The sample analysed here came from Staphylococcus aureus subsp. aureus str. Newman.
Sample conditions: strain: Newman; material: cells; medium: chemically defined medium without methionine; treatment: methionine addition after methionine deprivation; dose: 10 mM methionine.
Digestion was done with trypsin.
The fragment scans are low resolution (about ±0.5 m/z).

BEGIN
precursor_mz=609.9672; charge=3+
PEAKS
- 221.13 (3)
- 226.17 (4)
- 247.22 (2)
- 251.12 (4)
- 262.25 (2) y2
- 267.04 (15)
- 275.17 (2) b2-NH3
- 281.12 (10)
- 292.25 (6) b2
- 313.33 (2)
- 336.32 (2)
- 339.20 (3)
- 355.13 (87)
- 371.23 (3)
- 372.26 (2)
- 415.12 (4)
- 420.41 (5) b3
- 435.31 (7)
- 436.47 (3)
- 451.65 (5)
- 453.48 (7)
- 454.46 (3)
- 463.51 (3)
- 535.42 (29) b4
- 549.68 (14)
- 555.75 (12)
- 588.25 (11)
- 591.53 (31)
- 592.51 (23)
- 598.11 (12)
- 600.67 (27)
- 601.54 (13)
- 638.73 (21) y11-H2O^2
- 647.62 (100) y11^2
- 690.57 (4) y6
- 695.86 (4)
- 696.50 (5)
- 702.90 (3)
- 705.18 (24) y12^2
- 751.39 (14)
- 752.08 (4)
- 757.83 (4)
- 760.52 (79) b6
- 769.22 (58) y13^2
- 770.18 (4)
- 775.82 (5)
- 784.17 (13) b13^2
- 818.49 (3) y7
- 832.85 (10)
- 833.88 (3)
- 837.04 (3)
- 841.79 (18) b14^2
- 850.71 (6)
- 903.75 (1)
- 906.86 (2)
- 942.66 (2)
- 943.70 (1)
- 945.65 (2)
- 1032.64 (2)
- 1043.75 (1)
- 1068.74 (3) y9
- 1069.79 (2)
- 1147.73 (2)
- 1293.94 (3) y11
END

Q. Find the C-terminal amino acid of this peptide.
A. That is lysine (K).

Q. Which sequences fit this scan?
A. YKQDPQSYKDNAKDK
Assignment confidence: 99%

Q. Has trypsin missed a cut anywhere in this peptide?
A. The missed-cleavage count is 3, with no cut after K2, K9 and K13.